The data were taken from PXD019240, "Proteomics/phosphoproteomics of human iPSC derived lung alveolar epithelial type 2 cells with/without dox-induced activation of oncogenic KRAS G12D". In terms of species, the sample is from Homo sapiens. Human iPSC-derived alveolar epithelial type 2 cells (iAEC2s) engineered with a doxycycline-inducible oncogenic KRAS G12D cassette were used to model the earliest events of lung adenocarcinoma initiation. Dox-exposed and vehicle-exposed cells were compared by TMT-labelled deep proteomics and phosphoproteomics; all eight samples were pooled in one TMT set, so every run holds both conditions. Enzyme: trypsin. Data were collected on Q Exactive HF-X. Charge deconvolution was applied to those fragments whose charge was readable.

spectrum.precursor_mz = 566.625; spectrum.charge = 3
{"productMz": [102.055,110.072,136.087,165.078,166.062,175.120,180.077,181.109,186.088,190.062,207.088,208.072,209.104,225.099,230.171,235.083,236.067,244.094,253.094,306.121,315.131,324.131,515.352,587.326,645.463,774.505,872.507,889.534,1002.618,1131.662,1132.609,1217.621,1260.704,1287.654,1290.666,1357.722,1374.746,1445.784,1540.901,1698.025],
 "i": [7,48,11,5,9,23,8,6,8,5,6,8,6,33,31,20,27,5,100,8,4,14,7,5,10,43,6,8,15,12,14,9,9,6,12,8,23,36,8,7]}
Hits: {"DHANEELDELK(+229.16)R": "confident"}
PTMs: a TMT 6/10/11-plex tag on K11
Elemental formula: C68[13C]4H117N20[15N]O26
Calculated mass: 1696.8583 Da
Explained intensity: 78%
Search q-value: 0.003
Source protein: Golgin subfamily B member 1 (GOLGB1, Q14789)
Position in protein: 2748-2759
Protein's organism: Homo sapiens
Order not shown by the fragments: D1-H2, L10-K11
Interpreted peaks: immonium E (102.06), immonium H (110.07), y1 (175.12), int. HA-CO (181.11), int. AN (186.09), int. HA (209.10), a2 (225.10), whole tag (230.17), b2-H2O (235.08), int. NE (244.09), b2 (253.09), b3-H2O (306.12), int. ANE (315.13), b3 (324.13), y2-NH3 (515.35), y3 (645.46), y4 (774.51), y5-NH3 (872.51), y5 (889.53), y6 (1002.62), y7 (1131.66), y8 (1260.70), y9-NH3 (1357.72), y9 (1374.75), y10 (1445.78)